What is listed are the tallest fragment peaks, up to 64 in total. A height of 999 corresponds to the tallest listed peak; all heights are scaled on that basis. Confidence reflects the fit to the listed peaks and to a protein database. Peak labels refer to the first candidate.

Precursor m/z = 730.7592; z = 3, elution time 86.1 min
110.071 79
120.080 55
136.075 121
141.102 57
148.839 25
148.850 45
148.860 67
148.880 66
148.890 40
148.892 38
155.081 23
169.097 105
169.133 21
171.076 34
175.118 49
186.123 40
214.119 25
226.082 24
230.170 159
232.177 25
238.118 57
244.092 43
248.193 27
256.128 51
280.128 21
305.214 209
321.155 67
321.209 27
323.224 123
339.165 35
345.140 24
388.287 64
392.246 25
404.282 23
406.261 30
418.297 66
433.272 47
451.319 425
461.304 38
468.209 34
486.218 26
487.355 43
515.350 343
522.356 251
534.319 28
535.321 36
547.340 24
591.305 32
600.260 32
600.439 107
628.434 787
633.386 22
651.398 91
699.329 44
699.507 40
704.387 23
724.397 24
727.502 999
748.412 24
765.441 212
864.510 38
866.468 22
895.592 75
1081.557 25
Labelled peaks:
141.10: internal-PA-28
169.10: internal-PA
186.12: internal-NV-28
214.12: internal-NV
226.08: internal-EN-18
238.12: internal-PAS-18
244.09: internal-EN
256.13: internal-PAS
305.21: tag ion
345.14: internal-TEN
451.32: y1
486.22: internal-PASTE
487.36: a2
515.35: b2
522.36: y2
600.26: internal-PASTEN
600.44: a3
628.43: b3
633.39: y3-18
651.40: y3
699.51: a4
727.50: b4
748.41: y4-17
765.44: y4
864.51: y5
895.59: b6
Hits: {"(tmtpro)-PLLVPASTENVNEAK(tmtpro)": "98%"}
Elemental formula: C85[13C]14H166N20[15N]4O30
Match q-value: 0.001
Protein's organism: Bos taurus
Observed mass: 2189.256 Da

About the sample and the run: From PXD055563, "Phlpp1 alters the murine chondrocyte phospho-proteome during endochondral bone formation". Sample from Mus musculus. The sample: material: chondrocytes; extract: total protein (unenriched); fraction: 11. enzyme=trypsin. Acquisition was done on Orbitrap Fusion Lumos.